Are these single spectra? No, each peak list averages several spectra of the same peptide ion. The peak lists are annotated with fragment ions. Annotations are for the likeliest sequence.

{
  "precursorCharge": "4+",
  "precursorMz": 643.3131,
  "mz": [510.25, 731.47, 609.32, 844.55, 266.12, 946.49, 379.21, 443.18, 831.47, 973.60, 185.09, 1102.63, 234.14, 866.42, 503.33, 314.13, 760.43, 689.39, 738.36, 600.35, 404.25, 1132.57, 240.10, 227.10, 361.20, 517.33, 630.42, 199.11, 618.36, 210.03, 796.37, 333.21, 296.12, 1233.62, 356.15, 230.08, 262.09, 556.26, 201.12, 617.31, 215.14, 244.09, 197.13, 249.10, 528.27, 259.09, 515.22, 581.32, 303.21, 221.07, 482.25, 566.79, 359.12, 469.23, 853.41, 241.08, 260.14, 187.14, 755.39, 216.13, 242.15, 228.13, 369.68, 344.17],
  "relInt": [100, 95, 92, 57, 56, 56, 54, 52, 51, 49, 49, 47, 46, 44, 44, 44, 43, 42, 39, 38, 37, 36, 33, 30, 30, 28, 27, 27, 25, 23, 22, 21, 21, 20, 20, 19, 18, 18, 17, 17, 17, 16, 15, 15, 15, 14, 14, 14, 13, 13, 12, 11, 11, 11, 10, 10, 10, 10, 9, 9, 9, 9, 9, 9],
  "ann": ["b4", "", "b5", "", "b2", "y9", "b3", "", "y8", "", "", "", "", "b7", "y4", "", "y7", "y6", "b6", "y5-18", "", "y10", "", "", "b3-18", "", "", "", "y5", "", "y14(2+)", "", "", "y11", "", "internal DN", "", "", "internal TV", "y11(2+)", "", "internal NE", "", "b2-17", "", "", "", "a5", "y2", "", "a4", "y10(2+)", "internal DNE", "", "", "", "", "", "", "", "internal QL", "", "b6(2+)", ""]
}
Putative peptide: HQLMVEQLDNETWDAAADTVRK
ID confidence: high, 99%
Calculated mass: 2569.2231 Da; Bond coverage: 16 of 21; Protein: Co-chaperone protein HscB (hscB, P0A6L9); Location: 129-150; Residues the ladder does not order: H1-Q2, D9-E11, T19-V20, R21-K22

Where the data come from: Source organism: Escherichia coli. Ions fragmented via HCD.